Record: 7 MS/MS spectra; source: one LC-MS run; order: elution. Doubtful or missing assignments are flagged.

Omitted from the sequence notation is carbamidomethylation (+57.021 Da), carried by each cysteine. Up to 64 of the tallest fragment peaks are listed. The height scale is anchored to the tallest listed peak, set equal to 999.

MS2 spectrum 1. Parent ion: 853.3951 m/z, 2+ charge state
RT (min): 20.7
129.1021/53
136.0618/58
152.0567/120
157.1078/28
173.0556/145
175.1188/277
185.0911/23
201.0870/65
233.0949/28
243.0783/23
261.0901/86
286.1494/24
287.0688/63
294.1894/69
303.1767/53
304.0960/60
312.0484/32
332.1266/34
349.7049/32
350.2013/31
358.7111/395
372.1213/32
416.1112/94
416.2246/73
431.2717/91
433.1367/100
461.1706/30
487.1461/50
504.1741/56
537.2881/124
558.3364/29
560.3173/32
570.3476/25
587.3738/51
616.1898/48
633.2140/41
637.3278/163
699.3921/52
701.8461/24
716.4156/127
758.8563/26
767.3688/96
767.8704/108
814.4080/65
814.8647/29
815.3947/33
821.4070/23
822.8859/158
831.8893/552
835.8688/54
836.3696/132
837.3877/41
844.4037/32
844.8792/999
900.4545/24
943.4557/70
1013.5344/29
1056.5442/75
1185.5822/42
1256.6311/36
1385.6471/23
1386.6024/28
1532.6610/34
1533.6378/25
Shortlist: {"(+43.01)-EMEAELEDERKQR": "near certain"}
Modifications: carbamylation on the N-terminus | Precursor error: +1.1 ppm | Share of listed intensity explained: 58% | Bonds covered: 11 of 12 | Order not shown by the fragments: L6-E7
Peaks accounted for:
129.1021/53 <unassigned>
136.0618/58 <unassigned>
152.0567/120 <unassigned>
157.1078/28 <y1-H2O>
173.0556/145 <b1>
175.1188/277 <y1>
185.0911/23 <unassigned>
201.0870/65 <EA internal>
233.0949/28 <ME-CO internal>
243.0783/23 <ME-H2O internal>
261.0901/86 <ME internal>
286.1494/24 <y2-NH3>
287.0688/63 <unassigned>
294.1894/69 <unassigned>
303.1767/53 <y2>
304.0960/60 <b2>
312.0484/32 <unassigned>
332.1266/34 <MEA internal>
349.7049/32 <unassigned>
350.2013/31 <unassigned>
358.7111/395 <unassigned>
372.1213/32 <unassigned>
416.1112/94 <unassigned>
416.2246/73 <y6(2+)>
431.2717/91 <y3>
433.1367/100 <b3>
461.1706/30 <MEAE internal>
487.1461/50 <unassigned>
504.1741/56 <b4>
537.2881/124 <y8(2+)>
558.3364/29 <unassigned>
560.3173/32 <unassigned>
570.3476/25 <y4-NH3>
587.3738/51 <y4>
616.1898/48 <unassigned>
633.2140/41 <b5>
637.3278/163 <y10(2+)>
699.3921/52 <y5-NH3>
701.8461/24 <y11(2+)>
716.4156/127 <y5>
758.8563/26 <y12-NH3(2+)>
767.3688/96 <y12(2+)>
767.8704/108 <y12(2+) iso1>
814.4080/65 <y6-NH3>
814.8647/29 <unassigned>
815.3947/33 <unassigned>
821.4070/23 <unassigned>
822.8859/158 <unassigned>
831.8893/552 <unassigned>
835.8688/54 <unassigned>
836.3696/132 <unassigned>
837.3877/41 <unassigned>
844.4037/32 <unassigned>
844.8792/999 <precursor-NH3(2+)>
900.4545/24 <unassigned>
943.4557/70 <y7-NH3>
1013.5344/29 <unassigned>
1056.5442/75 <y8-NH3>
1185.5822/42 <y9-NH3>
1256.6311/36 <y10-NH3>
1385.6471/23 <unassigned>
1386.6024/28 <unassigned>
1532.6610/34 <unassigned>
1533.6378/25 <unassigned>

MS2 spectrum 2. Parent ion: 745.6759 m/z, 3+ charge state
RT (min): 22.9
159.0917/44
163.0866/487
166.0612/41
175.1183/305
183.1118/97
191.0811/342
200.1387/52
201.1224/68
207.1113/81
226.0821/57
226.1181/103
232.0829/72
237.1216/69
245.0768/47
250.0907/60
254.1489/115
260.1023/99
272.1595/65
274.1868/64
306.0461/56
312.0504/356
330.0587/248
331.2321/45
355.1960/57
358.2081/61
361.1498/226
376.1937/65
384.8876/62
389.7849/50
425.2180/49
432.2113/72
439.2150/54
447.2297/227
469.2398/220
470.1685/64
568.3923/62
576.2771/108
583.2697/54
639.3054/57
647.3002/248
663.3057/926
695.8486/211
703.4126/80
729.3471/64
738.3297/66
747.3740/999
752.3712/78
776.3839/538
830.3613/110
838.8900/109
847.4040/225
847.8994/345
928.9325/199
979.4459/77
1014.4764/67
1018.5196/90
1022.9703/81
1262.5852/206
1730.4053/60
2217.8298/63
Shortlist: {"(+43.01)-FSTYTSDKDENKLSEASGGR": "near certain"}
Modifications: carbamylation on the N-terminus | Precursor error: -1.3 ppm | Share of listed intensity explained: 55% | Bonds covered: 13 of 19 | Order not shown by the fragments: T5-D7, D9-E10, N11-K12, S17-G19
Peaks accounted for:
159.0917/44 <unassigned>
163.0866/487 <a1>
166.0612/41 <unassigned>
175.1183/305 <y1>
183.1118/97 <LS-H2O internal>
191.0811/342 <b1>
200.1387/52 <unassigned>
201.1224/68 <LS internal>
207.1113/81 <unassigned>
226.0821/57 <unassigned>
226.1181/103 <unassigned>
232.0829/72 <unassigned>
237.1216/69 <unassigned>
245.0768/47 <DE internal>
250.0907/60 <unassigned>
254.1489/115 <unassigned>
260.1023/99 <b2-H2O>
272.1595/65 <unassigned>
274.1868/64 <unassigned>
306.0461/56 <unassigned>
312.0504/356 <unassigned>
330.0587/248 <unassigned>
331.2321/45 <unassigned>
355.1960/57 <unassigned>
358.2081/61 <unassigned>
361.1498/226 <b3-H2O>
376.1937/65 <y4>
384.8876/62 <unassigned>
389.7849/50 <unassigned>
425.2180/49 <unassigned>
432.2113/72 <TSDK internal>
439.2150/54 <unassigned>
447.2297/227 <y5>
469.2398/220 <unassigned>
470.1685/64 <unassigned>
568.3923/62 <unassigned>
576.2771/108 <y6>
583.2697/54 <unassigned>
639.3054/57 <unassigned>
647.3002/248 <unassigned>
663.3057/926 <y7>
695.8486/211 <y13(2+)>
703.4126/80 <unassigned>
729.3471/64 <unassigned>
738.3297/66 <unassigned>
747.3740/999 <unassigned>
752.3712/78 <unassigned>
776.3839/538 <y8>
830.3613/110 <unassigned>
838.8900/109 <y16-NH3(2+)>
847.4040/225 <y16(2+)>
847.8994/345 <y16(2+) iso1>
928.9325/199 <y17(2+)>
979.4459/77 <y18(2+)>
1014.4764/67 <unassigned>
1018.5196/90 <y10>
1022.9703/81 <y19(2+)>
1262.5852/206 <y12>
1730.4053/60 <unassigned>
2217.8298/63 <unassigned>

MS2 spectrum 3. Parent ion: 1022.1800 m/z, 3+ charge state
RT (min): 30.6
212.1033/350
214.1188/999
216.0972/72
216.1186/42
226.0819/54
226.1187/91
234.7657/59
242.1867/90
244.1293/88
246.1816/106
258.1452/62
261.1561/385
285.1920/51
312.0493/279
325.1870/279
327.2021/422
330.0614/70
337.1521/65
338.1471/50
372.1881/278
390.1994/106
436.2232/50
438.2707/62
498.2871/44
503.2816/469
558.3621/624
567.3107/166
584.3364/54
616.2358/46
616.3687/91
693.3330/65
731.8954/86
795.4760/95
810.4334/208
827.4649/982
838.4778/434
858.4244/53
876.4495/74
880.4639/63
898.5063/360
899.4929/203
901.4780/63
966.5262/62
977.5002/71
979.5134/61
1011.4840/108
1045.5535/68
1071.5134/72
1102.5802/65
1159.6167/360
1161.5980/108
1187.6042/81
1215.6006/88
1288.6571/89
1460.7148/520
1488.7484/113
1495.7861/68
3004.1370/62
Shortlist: {"(+43.01)-N(+0.98)VIKEKYGKDATNVGDEGGFAPNILENK": "toss-up", "(+43.01)-NVIKEKYGKDATN(+0.98)VGDEGGFAPNILENK": "toss-up"}
The doubt is over which residue is modified.
Peaks accounted for, assuming the first:
212.1033/350 <PN internal>
214.1188/999 <NV internal>
216.0972/72 <TN internal>
216.1186/42 <unassigned>
226.0819/54 <unassigned>
226.1187/91 <unassigned>
234.7657/59 <unassigned>
242.1867/90 <IK internal>
244.1293/88 <y2-NH3>
246.1816/106 <unassigned>
258.1452/62 <KE internal>
261.1561/385 <y2>
285.1920/51 <unassigned>
312.0493/279 <unassigned>
325.1870/279 <PNI internal>
327.2021/422 <unassigned>
330.0614/70 <unassigned>
337.1521/65 <unassigned>
338.1471/50 <unassigned>
372.1881/278 <y3-H2O>
390.1994/106 <y3>
436.2232/50 <unassigned>
438.2707/62 <PNIL internal>
498.2871/44 <unassigned>
503.2816/469 <y4>
558.3621/624 <unassigned>
567.3107/166 <unassigned>
584.3364/54 <unassigned>
616.2358/46 <unassigned>
616.3687/91 <y5>
693.3330/65 <y13-H2O(2+)>
731.8954/86 <unassigned>
795.4760/95 <unassigned>
810.4334/208 <y7-NH3>
827.4649/982 <y7>
838.4778/434 <unassigned>
858.4244/53 <unassigned>
876.4495/74 <unassigned>
880.4639/63 <unassigned>
898.5063/360 <y8>
899.4929/203 <unassigned>
901.4780/63 <b7-H2O>
966.5262/62 <unassigned>
977.5002/71 <unassigned>
979.5134/61 <unassigned>
1011.4840/108 <unassigned>
1045.5535/68 <unassigned>
1071.5134/72 <unassigned>
1102.5802/65 <y10>
1159.6167/360 <y11>
1161.5980/108 <unassigned>
1187.6042/81 <unassigned>
1215.6006/88 <unassigned>
1288.6571/89 <y12>
1460.7148/520 <y14>
1488.7484/113 <b13-NH3>
1495.7861/68 <unassigned>
3004.1370/62 <unassigned>

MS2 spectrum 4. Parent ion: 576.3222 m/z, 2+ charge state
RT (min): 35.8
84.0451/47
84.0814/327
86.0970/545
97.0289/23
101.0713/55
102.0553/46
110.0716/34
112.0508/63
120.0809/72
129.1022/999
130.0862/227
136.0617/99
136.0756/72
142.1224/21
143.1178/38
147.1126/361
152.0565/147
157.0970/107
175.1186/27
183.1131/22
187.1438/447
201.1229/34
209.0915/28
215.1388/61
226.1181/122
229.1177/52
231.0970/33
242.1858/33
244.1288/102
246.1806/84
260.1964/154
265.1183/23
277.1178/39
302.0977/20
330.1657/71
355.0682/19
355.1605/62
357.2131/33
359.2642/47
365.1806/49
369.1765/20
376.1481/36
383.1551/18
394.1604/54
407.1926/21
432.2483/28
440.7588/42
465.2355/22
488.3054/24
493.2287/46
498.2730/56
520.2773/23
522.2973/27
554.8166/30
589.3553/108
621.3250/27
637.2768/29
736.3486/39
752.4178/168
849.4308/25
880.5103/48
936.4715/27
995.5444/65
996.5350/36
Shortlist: {"(+43.01)-IDKYTEVLK": "near certain"}
Modifications: carbamylation on the N-terminus | Precursor error: +5.6 ppm | Share of listed intensity explained: 68% | Bonds covered: 8 of 8 | Order not shown by the fragments: none
Peaks accounted for:
84.0451/47 <immonium E-H2O>
84.0814/327 <immonium K-NH3>
86.0970/545 <immonium L/I>
97.0289/23 <unassigned>
101.0713/55 <unassigned>
102.0553/46 <immonium E>
110.0716/34 <unassigned>
112.0508/63 <unassigned>
120.0809/72 <unassigned>
129.1022/999 <a1>
130.0862/227 <y1-NH3>
136.0617/99 <unassigned>
136.0756/72 <immonium Y>
142.1224/21 <unassigned>
143.1178/38 <unassigned>
147.1126/361 <y1>
152.0565/147 <unassigned>
157.0970/107 <b1>
175.1186/27 <unassigned>
183.1131/22 <unassigned>
187.1438/447 <unassigned>
201.1229/34 <EV-CO internal>
209.0915/28 <unassigned>
215.1388/61 <unassigned>
226.1181/122 <unassigned>
229.1177/52 <EV internal>
231.0970/33 <TE internal>
242.1858/33 <y2-H2O>
244.1288/102 <a2>
246.1806/84 <unassigned>
260.1964/154 <y2>
265.1183/23 <YT internal>
277.1178/39 <unassigned>
302.0977/20 <unassigned>
330.1657/71 <TEV internal>
355.0682/19 <unassigned>
355.1605/62 <unassigned>
357.2131/33 <unassigned>
359.2642/47 <y3>
365.1806/49 <unassigned>
369.1765/20 <unassigned>
376.1481/36 <YTE-H2O internal>
383.1551/18 <unassigned>
394.1604/54 <YTE internal>
407.1926/21 <DKY internal>
432.2483/28 <y7-NH3(2+)>
440.7588/42 <y7(2+)>
465.2355/22 <unassigned>
488.3054/24 <y4>
493.2287/46 <YTEV internal>
498.2730/56 <y8(2+)>
520.2773/23 <unassigned>
522.2973/27 <unassigned>
554.8166/30 <unassigned>
589.3553/108 <y5>
621.3250/27 <unassigned>
637.2768/29 <unassigned>
736.3486/39 <unassigned>
752.4178/168 <y6>
849.4308/25 <unassigned>
880.5103/48 <y7>
936.4715/27 <unassigned>
995.5444/65 <y8>
996.5350/36 <unassigned>

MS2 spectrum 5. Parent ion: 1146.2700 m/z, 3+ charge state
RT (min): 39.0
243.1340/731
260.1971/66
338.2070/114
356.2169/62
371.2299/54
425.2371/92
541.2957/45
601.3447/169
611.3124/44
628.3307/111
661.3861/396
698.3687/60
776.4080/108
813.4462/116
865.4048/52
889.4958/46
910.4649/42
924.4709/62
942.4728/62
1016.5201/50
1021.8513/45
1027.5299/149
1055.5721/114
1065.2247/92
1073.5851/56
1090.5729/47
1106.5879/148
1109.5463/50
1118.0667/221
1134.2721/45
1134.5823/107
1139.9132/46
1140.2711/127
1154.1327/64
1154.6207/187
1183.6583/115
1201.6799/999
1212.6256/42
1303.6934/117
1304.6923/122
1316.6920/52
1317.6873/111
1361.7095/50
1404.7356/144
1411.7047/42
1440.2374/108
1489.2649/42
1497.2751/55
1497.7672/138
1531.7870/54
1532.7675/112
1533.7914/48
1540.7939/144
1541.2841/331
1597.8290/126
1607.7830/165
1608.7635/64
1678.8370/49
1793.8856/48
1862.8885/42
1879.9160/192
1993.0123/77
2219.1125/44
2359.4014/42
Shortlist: {"ELISNASDALDKIRYESLTDPSKLDSGKELK via the M+1 peak": "very likely"}
Modifications: none | Share of listed intensity explained: 67% | Bonds covered: 13 of 30 | Order not shown by the fragments: E1-L2, S7-D8, A9-D11, K12-T19, P21-K23, S26-E29, L30-K31
Peaks accounted for:
243.1340/731 <b2>
260.1971/66 <y2>
338.2070/114 <b3-H2O>
356.2169/62 <b3>
371.2299/54 <y3-H2O>
425.2371/92 <b4-H2O>
541.2957/45 <PSKLD internal>
601.3447/169 <y11(2+)>
611.3124/44 <b6-NH3>
628.3307/111 <b6>
661.3861/396 <y6>
698.3687/60 <unassigned>
776.4080/108 <y7>
813.4462/116 <unassigned>
865.4048/52 <unassigned>
889.4958/46 <y8>
910.4649/42 <unassigned>
924.4709/62 <unassigned>
942.4728/62 <unassigned>
1016.5201/50 <unassigned>
1021.8513/45 <unassigned>
1027.5299/149 <y28(3+)>
1055.5721/114 <unassigned>
1065.2247/92 <y29(3+)>
1073.5851/56 <unassigned>
1090.5729/47 <unassigned>
1106.5879/148 <unassigned>
1109.5463/50 <b20-NH3(2+)>
1118.0667/221 <b20(2+)>
1134.2721/45 <unassigned>
1134.5823/107 <unassigned>
1139.9132/46 <precursor-H2O(3+)>
1140.2711/127 <precursor-NH3(3+)>
1154.1327/64 <y20(2+)>
1154.6207/187 <unassigned>
1183.6583/115 <y11-H2O>
1201.6799/999 <y11>
1212.6256/42 <unassigned>
1303.6934/117 <y23(2+)>
1304.6923/122 <unassigned>
1316.6920/52 <y12>
1317.6873/111 <y12 iso1>
1361.7095/50 <unassigned>
1404.7356/144 <y25(2+)>
1411.7047/42 <unassigned>
1440.2374/108 <y26(2+)>
1489.2649/42 <unassigned>
1497.2751/55 <y27(2+)>
1497.7672/138 <y27(2+) iso1>
1531.7870/54 <y28-H2O(2+)>
1532.7675/112 <unassigned>
1533.7914/48 <unassigned>
1540.7939/144 <y28(2+)>
1541.2841/331 <y28(2+) iso1>
1597.8290/126 <unassigned>
1607.7830/165 <unassigned>
1608.7635/64 <unassigned>
1678.8370/49 <unassigned>
1793.8856/48 <unassigned>
1862.8885/42 <unassigned>
1879.9160/192 <unassigned>
1993.0123/77 <unassigned>
2219.1125/44 <unassigned>
2359.4014/42 <unassigned>

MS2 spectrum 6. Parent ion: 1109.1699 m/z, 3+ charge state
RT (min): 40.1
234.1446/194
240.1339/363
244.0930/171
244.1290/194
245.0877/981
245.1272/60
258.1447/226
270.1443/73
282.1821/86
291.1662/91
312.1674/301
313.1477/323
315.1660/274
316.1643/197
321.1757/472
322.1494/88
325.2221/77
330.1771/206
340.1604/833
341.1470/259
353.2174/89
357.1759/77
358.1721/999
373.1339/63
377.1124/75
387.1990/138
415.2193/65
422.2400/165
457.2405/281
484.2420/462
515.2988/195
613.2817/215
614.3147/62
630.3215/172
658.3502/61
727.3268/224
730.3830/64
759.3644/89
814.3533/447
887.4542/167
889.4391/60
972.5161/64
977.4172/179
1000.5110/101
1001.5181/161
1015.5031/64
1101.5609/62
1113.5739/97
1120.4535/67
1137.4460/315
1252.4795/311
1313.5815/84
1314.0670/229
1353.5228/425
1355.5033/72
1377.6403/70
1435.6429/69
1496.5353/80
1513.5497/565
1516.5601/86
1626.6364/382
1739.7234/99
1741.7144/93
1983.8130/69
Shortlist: {"(+43.01)-NSLVDKPFAAKEDQLLCTDCYSNEYSSK": "near certain"}
Modifications: carbamylation on the N-terminus | Precursor error: -1.1 ppm | Share of listed intensity explained: 74% | Bonds covered: 17 of 27 | Order not shown by the fragments: N1-S2, D5-K6, P7-Q14, S27-K28
Peaks accounted for:
234.1446/194 <y2>
240.1339/363 <KE-H2O internal>
244.0930/171 <DQ internal>
244.1290/194 <DK internal>
245.0877/981 <b2>
245.1272/60 <PF internal>
258.1447/226 <KE internal>
270.1443/73 <unassigned>
282.1821/86 <unassigned>
291.1662/91 <unassigned>
312.1674/301 <unassigned>
313.1477/323 <unassigned>
315.1660/274 <unassigned>
316.1643/197 <PFA internal>
321.1757/472 <y3>
322.1494/88 <unassigned>
325.2221/77 <unassigned>
330.1771/206 <a3>
340.1604/833 <b3-H2O>
341.1470/259 <b3-NH3>
353.2174/89 <unassigned>
357.1759/77 <DQL internal>
358.1721/999 <b3>
373.1339/63 <EDQ internal>
377.1124/75 <CTD internal>
387.1990/138 <PFAA internal>
415.2193/65 <SLVD internal>
422.2400/165 <unassigned>
457.2405/281 <b4>
484.2420/462 <y4>
515.2988/195 <PFAAK internal>
613.2817/215 <y5>
614.3147/62 <unassigned>
630.3215/172 <unassigned>
658.3502/61 <unassigned>
727.3268/224 <y6>
730.3830/64 <unassigned>
759.3644/89 <unassigned>
814.3533/447 <y7>
887.4542/167 <unassigned>
889.4391/60 <unassigned>
972.5161/64 <unassigned>
977.4172/179 <y8>
1000.5110/101 <unassigned>
1001.5181/161 <unassigned>
1015.5031/64 <unassigned>
1101.5609/62 <unassigned>
1113.5739/97 <unassigned>
1120.4535/67 <unassigned>
1137.4460/315 <y9>
1252.4795/311 <y10>
1313.5815/84 <y22(2+)>
1314.0670/229 <unassigned>
1353.5228/425 <y11>
1355.5033/72 <unassigned>
1377.6403/70 <unassigned>
1435.6429/69 <unassigned>
1496.5353/80 <y12-NH3>
1513.5497/565 <y12>
1516.5601/86 <unassigned>
1626.6364/382 <y13>
1739.7234/99 <y14>
1741.7144/93 <unassigned>
1983.8130/69 <unassigned>

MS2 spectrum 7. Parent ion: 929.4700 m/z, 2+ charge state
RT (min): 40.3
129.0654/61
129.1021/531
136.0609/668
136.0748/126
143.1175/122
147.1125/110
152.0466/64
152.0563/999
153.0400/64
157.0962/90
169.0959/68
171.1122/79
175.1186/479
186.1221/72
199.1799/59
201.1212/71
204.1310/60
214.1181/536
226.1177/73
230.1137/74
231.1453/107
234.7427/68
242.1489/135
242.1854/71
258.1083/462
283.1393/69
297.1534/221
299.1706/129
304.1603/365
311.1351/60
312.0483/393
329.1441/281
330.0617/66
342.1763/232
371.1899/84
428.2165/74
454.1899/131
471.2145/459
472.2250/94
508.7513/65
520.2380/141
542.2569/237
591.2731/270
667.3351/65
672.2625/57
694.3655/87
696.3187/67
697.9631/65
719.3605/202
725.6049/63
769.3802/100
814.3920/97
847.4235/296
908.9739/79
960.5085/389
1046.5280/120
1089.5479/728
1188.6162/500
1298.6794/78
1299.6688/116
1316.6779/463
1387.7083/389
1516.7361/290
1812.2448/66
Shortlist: {"(+43.01)-GIQEAQVELQKASEER": "near certain"}
Modifications: carbamylation on the N-terminus | Precursor error: +1.4 ppm | Share of listed intensity explained: 58% | Bonds covered: 13 of 15 | Order not shown by the fragments: G1-I2, S13-E14
Peaks accounted for:
129.0654/61 <unassigned>
129.1021/531 <unassigned>
136.0609/668 <unassigned>
136.0748/126 <unassigned>
143.1175/122 <unassigned>
147.1125/110 <unassigned>
152.0466/64 <unassigned>
152.0563/999 <unassigned>
153.0400/64 <unassigned>
157.0962/90 <unassigned>
169.0959/68 <unassigned>
171.1122/79 <unassigned>
175.1186/479 <y1>
186.1221/72 <a2>
199.1799/59 <unassigned>
201.1212/71 <unassigned>
204.1310/60 <unassigned>
214.1181/536 <b2>
226.1177/73 <unassigned>
230.1137/74 <QE-CO internal>
231.1453/107 <unassigned>
234.7427/68 <unassigned>
242.1489/135 <IQ internal>
242.1854/71 <unassigned>
258.1083/462 <QE internal>
283.1393/69 <unassigned>
297.1534/221 <unassigned>
299.1706/129 <AQV internal>
304.1603/365 <y2>
311.1351/60 <QEA-H2O internal>
312.0483/393 <unassigned>
329.1441/281 <QEA internal>
330.0617/66 <unassigned>
342.1763/232 <b3>
371.1899/84 <IQE internal>
428.2165/74 <unassigned>
454.1899/131 <b4-NH3>
471.2145/459 <b4>
472.2250/94 <unassigned>
508.7513/65 <unassigned>
520.2380/141 <y4>
542.2569/237 <b5>
591.2731/270 <y5>
667.3351/65 <unassigned>
672.2625/57 <unassigned>
694.3655/87 <y12(2+)>
696.3187/67 <unassigned>
697.9631/65 <unassigned>
719.3605/202 <y6>
725.6049/63 <unassigned>
769.3802/100 <b7>
814.3920/97 <y14-NH3(2+)>
847.4235/296 <y7>
908.9739/79 <unassigned>
960.5085/389 <y8>
1046.5280/120 <unassigned>
1089.5479/728 <y9>
1188.6162/500 <y10>
1298.6794/78 <y11-H2O>
1299.6688/116 <unassigned>
1316.6779/463 <y11>
1387.7083/389 <y12>
1516.7361/290 <unassigned>
1812.2448/66 <unassigned>

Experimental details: Source species: Homo sapiens. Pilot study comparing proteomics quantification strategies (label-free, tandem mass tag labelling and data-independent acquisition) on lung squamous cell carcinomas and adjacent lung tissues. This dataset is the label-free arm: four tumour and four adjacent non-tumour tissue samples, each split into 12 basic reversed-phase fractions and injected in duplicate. Experimental condition: material: lung tissue; clinical group: lung squamous cell carcinoma tumor; method: label-free LC-MS/MS, Q Exactive, basic reversed-phase fractionation; fraction: bRPLC fraction 05. Digestion: trypsin. Fragmented by HCD.